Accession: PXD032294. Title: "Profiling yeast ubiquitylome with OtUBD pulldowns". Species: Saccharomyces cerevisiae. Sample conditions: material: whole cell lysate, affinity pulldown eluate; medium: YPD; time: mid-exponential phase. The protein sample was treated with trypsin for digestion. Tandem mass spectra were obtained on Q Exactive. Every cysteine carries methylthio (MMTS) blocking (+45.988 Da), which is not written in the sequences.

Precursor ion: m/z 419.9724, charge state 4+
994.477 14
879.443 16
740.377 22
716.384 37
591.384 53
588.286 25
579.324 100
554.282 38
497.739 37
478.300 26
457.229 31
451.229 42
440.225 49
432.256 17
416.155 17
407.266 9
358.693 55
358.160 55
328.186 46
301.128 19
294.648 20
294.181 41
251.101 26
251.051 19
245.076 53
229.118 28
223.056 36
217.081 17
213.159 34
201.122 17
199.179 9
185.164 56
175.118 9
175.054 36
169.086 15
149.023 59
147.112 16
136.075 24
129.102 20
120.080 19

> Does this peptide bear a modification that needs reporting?
No.

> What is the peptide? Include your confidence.
VLDELLDYHFERK (very high)

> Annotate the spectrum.
147.112 → y1
432.256 → y3
579.324 → y4
716.384 → y5
358.693 → y5^2+
879.443 → y6
440.225 → y6^2+
994.477 → y7
497.739 → y7^2+
554.282 → y8^2+
213.159 → b2
328.186 → b3
457.229 → b4
129.102 → y1-H2O
185.164 → a2
201.122 → int LD-CO
217.081 → int DE-CO
229.118 → int LD
245.076 → int DE
301.128 → int YH
358.160 → int LDE
416.155 → int DYH
120.080 → imm. F
136.075 → imm. Y

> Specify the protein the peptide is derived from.
Squalene epoxidase ERG1 (ERG1, P32476), residues 373 to 385.

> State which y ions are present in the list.
y1, y3, y4, y5, y6, y7 and y8.